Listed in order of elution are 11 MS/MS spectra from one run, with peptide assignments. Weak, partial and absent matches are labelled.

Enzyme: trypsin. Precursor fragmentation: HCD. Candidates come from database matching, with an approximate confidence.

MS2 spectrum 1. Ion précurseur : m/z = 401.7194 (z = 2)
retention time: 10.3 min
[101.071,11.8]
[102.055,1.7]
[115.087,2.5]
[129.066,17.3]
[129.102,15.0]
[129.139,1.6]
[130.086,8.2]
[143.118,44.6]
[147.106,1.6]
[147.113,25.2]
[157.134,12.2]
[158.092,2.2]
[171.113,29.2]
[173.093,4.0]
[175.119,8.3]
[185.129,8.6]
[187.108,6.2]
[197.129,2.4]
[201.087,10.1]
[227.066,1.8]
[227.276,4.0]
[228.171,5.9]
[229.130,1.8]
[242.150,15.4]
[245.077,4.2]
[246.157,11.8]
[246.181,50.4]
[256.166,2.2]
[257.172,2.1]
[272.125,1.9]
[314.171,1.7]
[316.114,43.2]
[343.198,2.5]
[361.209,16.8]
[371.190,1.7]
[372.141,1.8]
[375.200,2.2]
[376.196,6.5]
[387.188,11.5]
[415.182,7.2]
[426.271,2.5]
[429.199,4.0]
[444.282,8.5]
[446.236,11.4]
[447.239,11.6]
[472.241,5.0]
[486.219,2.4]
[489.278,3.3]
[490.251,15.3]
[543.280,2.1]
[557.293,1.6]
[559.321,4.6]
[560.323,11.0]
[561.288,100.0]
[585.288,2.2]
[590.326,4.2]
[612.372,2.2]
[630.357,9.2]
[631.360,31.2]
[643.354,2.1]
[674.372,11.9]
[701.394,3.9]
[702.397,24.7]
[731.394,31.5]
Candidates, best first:
* AGIAEDVK, high
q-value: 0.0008
Fragment assignments:
147.113 → y1
246.181 → y2
361.209 → y3
490.251 → y4
561.288 → y5
674.372 → y6
731.394 → y7
129.066 → b2
242.150 → b3
129.102 → y1-H2O
130.086 → y1-NH3
228.171 → y2-H2O
343.198 → y3-H2O
472.241 → y4-H2O
543.280 → y5-H2O
101.071 → a2
143.118 → int(GI-CO)
157.134 → int(IA-CO)
171.113 → int(GI)
173.093 → int(AE-CO)
185.129 → int(IA)
201.087 → int(AE)
227.066 → int(ED-H2O)
245.077 → int(ED)
314.171 → int(IAE)
316.114 → int(AED)
371.190 → int(GIAE)
415.182 → int(AEDV)
429.199 → int(IAED)
102.055 → immonium E

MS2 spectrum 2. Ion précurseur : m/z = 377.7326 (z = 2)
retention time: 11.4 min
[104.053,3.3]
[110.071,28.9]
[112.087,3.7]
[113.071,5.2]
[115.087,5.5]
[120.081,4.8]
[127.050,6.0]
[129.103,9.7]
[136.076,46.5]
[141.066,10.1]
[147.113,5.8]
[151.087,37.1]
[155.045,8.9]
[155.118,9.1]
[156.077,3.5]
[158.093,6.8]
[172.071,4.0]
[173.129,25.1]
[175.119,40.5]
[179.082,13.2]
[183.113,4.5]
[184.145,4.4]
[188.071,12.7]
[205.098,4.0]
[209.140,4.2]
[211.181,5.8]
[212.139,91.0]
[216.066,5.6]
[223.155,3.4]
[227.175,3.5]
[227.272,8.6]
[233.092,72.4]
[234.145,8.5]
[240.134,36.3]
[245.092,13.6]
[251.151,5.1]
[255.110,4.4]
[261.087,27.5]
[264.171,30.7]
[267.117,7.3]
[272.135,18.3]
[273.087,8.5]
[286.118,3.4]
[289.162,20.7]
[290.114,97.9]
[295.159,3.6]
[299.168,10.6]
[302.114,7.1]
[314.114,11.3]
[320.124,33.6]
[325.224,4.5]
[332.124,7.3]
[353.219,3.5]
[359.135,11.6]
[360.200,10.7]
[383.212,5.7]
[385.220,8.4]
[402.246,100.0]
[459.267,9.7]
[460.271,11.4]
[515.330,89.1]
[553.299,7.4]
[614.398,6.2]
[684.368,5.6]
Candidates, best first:
* GT[Dehydrated]VIINR, fairly high
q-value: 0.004
Fragment assignments:
175.119 → y1
289.162 → y2
402.246 → y3
515.330 → y4
614.398 → y5
141.066 → b2
240.134 → b3
353.219 → b4
158.093 → y1-NH3
272.135 → y2-NH3
385.220 → y3-NH3
113.071 → a2
212.139 → a3
325.224 → a4
112.087 → immonium R-NH3

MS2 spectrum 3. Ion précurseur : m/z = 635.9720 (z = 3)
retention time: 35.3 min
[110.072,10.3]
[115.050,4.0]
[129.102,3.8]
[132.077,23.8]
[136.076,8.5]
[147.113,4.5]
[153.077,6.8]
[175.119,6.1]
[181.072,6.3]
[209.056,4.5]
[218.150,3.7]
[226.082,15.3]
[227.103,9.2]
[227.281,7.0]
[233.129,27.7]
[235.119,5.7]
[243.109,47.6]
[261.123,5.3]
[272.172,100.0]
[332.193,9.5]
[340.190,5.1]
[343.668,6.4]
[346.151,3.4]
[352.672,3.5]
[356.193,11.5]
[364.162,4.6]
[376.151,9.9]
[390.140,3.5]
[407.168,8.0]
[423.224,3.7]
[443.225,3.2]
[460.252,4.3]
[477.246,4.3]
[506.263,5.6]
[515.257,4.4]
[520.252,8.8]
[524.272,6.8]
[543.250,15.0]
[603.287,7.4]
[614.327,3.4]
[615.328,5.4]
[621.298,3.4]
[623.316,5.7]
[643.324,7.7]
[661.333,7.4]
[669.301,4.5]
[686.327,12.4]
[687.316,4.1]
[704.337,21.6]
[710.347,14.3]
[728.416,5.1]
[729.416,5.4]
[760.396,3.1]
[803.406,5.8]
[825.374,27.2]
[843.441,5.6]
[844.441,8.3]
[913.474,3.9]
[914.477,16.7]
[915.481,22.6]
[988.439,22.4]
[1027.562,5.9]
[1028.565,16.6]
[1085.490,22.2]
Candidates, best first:
* [Carbamyl]-HPEITTVPYDSYQNAK, medium
Fragment assignments:
147.113 → y1
218.150 → y2
332.193 → y3
460.252 → y4
623.316 → y5
710.347 → y6
825.374 → y7
988.439 → y8
1085.490 → y9
543.250 → y9^2
181.072 → b1
407.168 → b3
520.252 → b4
621.298 → b5
129.102 → y1-H2O
443.225 → y4-NH3
603.287 → b5-H2O
704.337 → b6-H2O
352.672 → b6-H2O^2
803.406 → b7-H2O
153.077 → a1
376.151 → int(PYD)
110.072 → immonium H
136.076 → immonium Y

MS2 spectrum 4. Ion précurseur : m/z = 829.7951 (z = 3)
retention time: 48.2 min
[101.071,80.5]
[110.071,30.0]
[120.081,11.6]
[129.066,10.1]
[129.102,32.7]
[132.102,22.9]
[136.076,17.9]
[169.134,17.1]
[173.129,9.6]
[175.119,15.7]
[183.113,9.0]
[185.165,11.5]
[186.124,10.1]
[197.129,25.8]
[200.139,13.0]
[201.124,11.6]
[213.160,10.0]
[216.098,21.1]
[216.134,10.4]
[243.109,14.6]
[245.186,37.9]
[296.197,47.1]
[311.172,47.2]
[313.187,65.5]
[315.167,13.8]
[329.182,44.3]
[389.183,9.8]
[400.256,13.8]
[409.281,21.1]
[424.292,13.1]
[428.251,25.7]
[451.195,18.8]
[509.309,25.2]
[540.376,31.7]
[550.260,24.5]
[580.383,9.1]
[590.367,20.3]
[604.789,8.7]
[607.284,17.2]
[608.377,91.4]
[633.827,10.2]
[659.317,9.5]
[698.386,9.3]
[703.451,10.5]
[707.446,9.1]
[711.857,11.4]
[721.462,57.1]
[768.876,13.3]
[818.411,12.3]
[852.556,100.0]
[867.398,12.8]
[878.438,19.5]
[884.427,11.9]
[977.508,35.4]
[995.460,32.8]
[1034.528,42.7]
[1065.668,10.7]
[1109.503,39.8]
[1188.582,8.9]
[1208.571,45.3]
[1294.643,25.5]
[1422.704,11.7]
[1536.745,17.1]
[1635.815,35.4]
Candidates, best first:
* ISQVPTHDVGPYQNVPSKPVVIL, high
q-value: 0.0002
Fragment assignments:
132.102 → y1
245.186 → y2
540.376 → y5
852.556 → y8
1065.668 → y10
201.124 → b2
329.182 → b3
428.251 → b4
878.438 → b8
977.508 → b9
1034.528 → b10
1294.643 → b12
1422.704 → b13
711.857 → b13^2
1536.745 → b14
768.876 → b14^2
1635.815 → b15
818.411 → b15^2
183.113 → b2-H2O
311.172 → b3-H2O
173.129 → a2
400.256 → a4
296.197 → int(PVV)
313.187 → int(PSK)
315.167 → int(SQV)
389.183 → int(PYQ)
409.281 → int(PVVI)
424.292 → int(KPVV)
451.195 → int(PTHD)
509.309 → int(PSKPV)
550.260 → int(PTHDV)
607.284 → int(PTHDVG)
608.377 → int(PSKPVV)
101.071 → immonium Q
110.071 → immonium H
136.076 → immonium Y

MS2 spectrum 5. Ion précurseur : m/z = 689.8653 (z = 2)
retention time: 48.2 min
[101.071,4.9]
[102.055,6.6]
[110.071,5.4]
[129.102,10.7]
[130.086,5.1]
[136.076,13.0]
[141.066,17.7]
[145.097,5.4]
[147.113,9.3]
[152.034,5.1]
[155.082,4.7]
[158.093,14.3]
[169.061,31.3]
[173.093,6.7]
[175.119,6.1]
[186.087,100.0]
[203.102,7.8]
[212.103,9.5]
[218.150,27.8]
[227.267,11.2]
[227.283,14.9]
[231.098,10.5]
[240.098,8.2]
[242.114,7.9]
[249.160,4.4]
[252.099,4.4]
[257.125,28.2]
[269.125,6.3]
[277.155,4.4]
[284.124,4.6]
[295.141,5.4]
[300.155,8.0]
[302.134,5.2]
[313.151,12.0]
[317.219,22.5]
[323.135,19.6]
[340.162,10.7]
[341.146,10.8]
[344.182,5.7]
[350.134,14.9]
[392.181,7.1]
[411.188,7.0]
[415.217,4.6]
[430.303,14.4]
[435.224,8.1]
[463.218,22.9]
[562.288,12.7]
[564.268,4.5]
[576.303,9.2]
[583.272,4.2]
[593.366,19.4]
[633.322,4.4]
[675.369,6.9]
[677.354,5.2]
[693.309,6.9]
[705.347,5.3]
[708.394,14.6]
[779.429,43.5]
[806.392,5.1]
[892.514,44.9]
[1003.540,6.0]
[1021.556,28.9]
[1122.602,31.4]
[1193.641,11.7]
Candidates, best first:
* ANATELADYLVAK, high
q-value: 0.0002
Fragment assignments:
147.113 → y1
218.150 → y2
317.219 → y3
430.303 → y4
593.366 → y5
708.394 → y6
779.429 → y7
892.514 → y8
1021.556 → y9
1122.602 → y10
1193.641 → y11
186.087 → b2
257.125 → b3
129.102 → y1-H2O
130.086 → y1-NH3
1003.540 → y9-H2O
169.061 → b2-NH3
240.098 → b3-NH3
340.162 → b4-H2O
341.146 → b4-NH3
583.272 → b6-NH3
158.093 → a2
145.097 → int(AT-CO)
155.082 → int(AT-H2O)
173.093 → int(AT)
203.102 → int(TE-CO)
231.098 → int(TE)
249.160 → int(YL-CO)
277.155 → int(YL)
284.124 → int(ATE-H2O)
300.155 → int(LAD)
302.134 → int(ATE)
344.182 → int(TEL)
350.134 → int(ADY)
392.181 → int(DYL)
415.217 → int(ATEL)
463.218 → int(LADY)
102.055 → immonium E
136.076 → immonium Y

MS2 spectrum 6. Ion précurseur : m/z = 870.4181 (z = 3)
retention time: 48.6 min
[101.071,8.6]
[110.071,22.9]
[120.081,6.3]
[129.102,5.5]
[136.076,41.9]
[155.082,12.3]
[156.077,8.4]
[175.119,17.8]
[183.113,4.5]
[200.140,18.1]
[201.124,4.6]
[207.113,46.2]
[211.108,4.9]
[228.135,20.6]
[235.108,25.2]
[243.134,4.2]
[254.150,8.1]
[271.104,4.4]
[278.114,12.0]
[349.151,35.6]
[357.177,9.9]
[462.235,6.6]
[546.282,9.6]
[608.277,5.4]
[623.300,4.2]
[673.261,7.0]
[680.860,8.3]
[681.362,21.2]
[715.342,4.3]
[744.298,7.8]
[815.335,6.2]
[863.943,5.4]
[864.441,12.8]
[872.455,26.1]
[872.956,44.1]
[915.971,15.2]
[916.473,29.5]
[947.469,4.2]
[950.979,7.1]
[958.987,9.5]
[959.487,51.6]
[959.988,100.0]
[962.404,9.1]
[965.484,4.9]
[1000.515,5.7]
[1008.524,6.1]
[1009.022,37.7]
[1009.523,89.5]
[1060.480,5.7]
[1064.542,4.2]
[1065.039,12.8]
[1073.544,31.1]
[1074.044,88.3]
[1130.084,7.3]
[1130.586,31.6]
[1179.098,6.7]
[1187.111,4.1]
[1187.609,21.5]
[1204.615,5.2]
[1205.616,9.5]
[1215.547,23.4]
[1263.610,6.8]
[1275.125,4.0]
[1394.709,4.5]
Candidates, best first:
* VQSGIHGNATQTSIPGVFAAGDVMDH, fairly high
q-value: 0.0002
Fragment assignments:
156.077 → y1
271.104 → y2
673.261 → y6
744.298 → y7
815.335 → y8
962.404 → y9
1215.547 → y12
608.277 → y12^2
228.135 → b2
864.441 → b9
965.484 → b10
1394.709 → b14
211.108 → b2-NH3
947.469 → b10-H2O
1263.610 → b13-H2O
959.988 → b20-H2O^2
200.140 → a2
254.150 → int(PGV)
101.071 → immonium Q
110.071 → immonium H
120.081 → immonium F

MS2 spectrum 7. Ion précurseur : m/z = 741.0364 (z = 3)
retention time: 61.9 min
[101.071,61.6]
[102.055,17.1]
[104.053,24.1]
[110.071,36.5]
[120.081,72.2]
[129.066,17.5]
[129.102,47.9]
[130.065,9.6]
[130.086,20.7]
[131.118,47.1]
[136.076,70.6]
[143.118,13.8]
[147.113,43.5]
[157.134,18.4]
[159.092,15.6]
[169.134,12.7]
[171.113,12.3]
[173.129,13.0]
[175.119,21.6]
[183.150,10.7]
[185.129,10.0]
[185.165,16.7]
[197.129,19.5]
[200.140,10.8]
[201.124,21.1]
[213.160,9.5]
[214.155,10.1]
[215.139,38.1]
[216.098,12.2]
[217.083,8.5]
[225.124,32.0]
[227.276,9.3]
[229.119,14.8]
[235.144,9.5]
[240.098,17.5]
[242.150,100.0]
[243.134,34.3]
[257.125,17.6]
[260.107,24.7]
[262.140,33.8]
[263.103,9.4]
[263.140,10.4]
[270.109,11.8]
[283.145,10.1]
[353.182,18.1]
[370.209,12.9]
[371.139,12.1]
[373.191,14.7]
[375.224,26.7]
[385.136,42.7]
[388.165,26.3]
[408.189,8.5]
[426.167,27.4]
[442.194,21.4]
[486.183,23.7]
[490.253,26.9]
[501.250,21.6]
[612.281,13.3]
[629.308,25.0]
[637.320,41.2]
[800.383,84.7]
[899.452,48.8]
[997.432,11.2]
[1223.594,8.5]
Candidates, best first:
* LQMQQLQQNN[Ammonia-loss]IVYFDLDK, very low
* LQMQQLQQN[Ammonia-loss]NIVYFDLDK, very low
* LQMQQLQ[Ammonia-loss]QNNIVYFDLDK, very low
* LQMQQLQQ[Ammonia-loss]NNIVYFDLDK, very low
Positional isomers that this scan does not fully resolve.
Fragment assignments for the leading candidate:
147.113 → y1
262.140 → y2
375.224 → y3
490.253 → y4
637.320 → y5
800.383 → y6
899.452 → y7
1223.594 → y10
242.150 → b2
373.191 → b3
501.250 → b4
629.308 → b5
129.102 → y1-H2O
130.086 → y1-NH3
225.124 → b2-NH3
612.281 → b5-NH3
214.155 → a2
185.165 → int(IV-CO)
201.124 → int(DL-CO)
213.160 → int(IV)
229.119 → int(DL)
235.144 → int(VY-CO)
257.125 → int(QQ)
260.107 → int(QM)
263.103 → int(FD)
263.140 → int(VY)
370.209 → int(QQL)
388.165 → int(QMQ)
426.167 → int(YFD)
101.071 → immonium Q
104.053 → immonium M
120.081 → immonium F
136.076 → immonium Y

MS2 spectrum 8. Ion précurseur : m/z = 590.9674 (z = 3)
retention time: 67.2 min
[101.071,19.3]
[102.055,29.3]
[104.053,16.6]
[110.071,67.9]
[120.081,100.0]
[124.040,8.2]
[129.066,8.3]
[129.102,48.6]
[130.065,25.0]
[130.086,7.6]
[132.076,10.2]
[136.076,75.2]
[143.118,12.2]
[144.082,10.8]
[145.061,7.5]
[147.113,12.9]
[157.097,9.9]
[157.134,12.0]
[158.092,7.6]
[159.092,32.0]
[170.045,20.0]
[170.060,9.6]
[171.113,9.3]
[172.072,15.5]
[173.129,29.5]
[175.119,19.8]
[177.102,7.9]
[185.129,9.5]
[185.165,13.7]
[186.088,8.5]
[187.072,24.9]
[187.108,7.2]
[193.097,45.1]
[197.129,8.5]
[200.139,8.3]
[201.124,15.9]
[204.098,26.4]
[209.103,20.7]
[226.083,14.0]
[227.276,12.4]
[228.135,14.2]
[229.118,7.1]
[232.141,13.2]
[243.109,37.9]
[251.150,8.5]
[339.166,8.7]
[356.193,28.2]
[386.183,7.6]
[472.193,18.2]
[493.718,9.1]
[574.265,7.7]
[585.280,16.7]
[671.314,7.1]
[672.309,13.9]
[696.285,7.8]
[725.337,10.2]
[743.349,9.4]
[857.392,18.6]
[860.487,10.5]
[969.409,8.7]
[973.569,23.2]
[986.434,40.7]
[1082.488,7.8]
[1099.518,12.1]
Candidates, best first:
* [Carbamyl]-QYHLSANEINQIINA, fairly high
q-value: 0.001
Fragment assignments:
204.098 → y2
172.072 → b1
472.193 → b3
585.280 → b4
672.309 → b5
743.349 → b6
857.392 → b7
986.434 → b8
493.718 → b8^2
1099.518 → b9
671.314 → b11^2
186.088 → y2-H2O
187.072 → y2-NH3
725.337 → b6-H2O
969.409 → b8-NH3
1082.488 → b9-NH3
356.193 → int(INQ)
101.071 → immonium Q
102.055 → immonium E
110.071 → immonium H
136.076 → immonium Y

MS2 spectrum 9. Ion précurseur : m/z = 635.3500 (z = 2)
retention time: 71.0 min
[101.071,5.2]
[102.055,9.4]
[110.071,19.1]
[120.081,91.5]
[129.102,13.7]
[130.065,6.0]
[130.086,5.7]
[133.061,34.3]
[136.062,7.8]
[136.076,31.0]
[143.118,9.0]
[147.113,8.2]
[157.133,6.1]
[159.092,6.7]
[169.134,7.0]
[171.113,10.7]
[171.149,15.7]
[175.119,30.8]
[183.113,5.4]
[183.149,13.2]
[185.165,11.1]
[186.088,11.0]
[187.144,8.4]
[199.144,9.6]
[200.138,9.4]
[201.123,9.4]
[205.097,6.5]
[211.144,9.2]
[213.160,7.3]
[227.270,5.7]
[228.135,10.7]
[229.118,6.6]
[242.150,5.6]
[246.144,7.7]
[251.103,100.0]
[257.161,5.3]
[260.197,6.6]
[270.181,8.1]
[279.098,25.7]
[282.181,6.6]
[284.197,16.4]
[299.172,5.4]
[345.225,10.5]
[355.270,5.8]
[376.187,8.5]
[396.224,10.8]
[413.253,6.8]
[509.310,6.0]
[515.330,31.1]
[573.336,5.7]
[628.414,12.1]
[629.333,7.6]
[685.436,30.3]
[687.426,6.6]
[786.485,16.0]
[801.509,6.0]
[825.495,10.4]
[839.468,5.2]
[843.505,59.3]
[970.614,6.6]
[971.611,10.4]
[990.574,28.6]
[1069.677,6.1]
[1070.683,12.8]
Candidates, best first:
* LGIVMDPIANIN, fairly high
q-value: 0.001
Fragment assignments:
133.061 → y1
246.144 → y2
171.113 → b2
284.197 → b3
629.333 → b6
839.468 → b8
228.135 → y2-H2O
229.118 → y2-NH3
143.118 → a2

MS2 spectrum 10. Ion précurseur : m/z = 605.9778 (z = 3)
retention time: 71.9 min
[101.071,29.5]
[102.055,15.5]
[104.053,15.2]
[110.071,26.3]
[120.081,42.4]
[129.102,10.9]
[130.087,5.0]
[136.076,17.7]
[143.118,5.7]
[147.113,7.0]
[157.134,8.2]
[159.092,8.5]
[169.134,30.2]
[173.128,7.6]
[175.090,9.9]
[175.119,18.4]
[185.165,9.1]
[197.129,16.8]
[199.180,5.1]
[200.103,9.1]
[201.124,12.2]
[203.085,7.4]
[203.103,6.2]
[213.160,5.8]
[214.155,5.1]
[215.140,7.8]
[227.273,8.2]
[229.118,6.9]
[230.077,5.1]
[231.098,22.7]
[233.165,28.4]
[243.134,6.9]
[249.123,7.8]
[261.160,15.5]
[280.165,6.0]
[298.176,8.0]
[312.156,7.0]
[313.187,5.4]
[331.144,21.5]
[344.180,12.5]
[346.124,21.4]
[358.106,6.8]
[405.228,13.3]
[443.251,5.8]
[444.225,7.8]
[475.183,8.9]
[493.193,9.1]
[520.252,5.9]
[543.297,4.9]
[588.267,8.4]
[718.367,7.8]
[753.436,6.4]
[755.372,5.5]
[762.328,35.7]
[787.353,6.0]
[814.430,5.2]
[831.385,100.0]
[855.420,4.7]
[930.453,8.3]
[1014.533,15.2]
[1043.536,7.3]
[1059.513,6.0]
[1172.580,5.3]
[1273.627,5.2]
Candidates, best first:
* MAQLVTELVPT[Dehydrated]MDMVR, medium
Fragment assignments:
175.119 → y1
405.228 → y3
520.252 → y4
831.385 → y7
930.453 → y8
1043.536 → y9
1172.580 → y10
1273.627 → y11
203.085 → b2
331.144 → b3
444.225 → b4
543.297 → b5
755.372 → b7-H2O
175.090 → a2
280.165 → int(VPT[Dehydrated])
313.187 → int(AQL)
344.180 → int(TEL)
443.251 → int(LVTE)
101.071 → immonium Q
102.055 → immonium E
104.053 → immonium M

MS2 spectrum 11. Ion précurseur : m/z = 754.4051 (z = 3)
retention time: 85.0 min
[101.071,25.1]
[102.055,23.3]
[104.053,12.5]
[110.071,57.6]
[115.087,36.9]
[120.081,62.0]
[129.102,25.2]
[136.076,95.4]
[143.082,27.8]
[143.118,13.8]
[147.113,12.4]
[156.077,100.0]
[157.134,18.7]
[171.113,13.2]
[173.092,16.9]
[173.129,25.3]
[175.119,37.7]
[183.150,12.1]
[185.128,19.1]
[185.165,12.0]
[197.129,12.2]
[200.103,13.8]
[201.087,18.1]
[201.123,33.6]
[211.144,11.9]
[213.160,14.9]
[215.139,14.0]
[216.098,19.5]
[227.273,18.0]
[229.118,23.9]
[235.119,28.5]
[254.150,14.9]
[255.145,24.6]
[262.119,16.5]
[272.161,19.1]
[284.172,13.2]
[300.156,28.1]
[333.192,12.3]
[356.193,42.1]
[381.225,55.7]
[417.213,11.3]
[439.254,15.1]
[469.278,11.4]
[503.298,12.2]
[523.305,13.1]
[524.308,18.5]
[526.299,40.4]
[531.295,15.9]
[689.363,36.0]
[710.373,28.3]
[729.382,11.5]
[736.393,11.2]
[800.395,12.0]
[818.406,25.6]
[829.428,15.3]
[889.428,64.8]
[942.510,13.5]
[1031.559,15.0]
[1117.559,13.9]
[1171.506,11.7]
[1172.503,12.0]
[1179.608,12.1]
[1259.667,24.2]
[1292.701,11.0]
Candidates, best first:
* FGGVGLTQSLALDLAEYGITVH, fairly high
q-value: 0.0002
Fragment assignments:
156.077 → y1
255.145 → y2
356.193 → y3
469.278 → y4
526.299 → y5
689.363 → y6
818.406 → y7
1117.559 → y10
262.119 → b3
531.295 → b6
1031.559 → b11
1259.667 → b13
800.395 → y7-H2O
829.428 → b9-H2O
942.510 → b10-H2O
503.298 → a6
143.118 → int(GL-CO)
157.134 → int(LA-CO)
171.113 → int(GL)
173.092 → int(AE-CO)
173.129 → int(SL-CO)
185.128 → int(LA)
197.129 → int(LT-H2O)
201.087 → int(AE)
201.123 → int(SL)
215.139 → int(LT)
216.098 → int(QS)
229.118 → int(LD)
254.150 → int(GLT-H2O)
272.161 → int(GLT)
300.156 → int(ALD)
101.071 → immonium Q
102.055 → immonium E
110.071 → immonium H
120.081 → immonium F
136.076 → immonium Y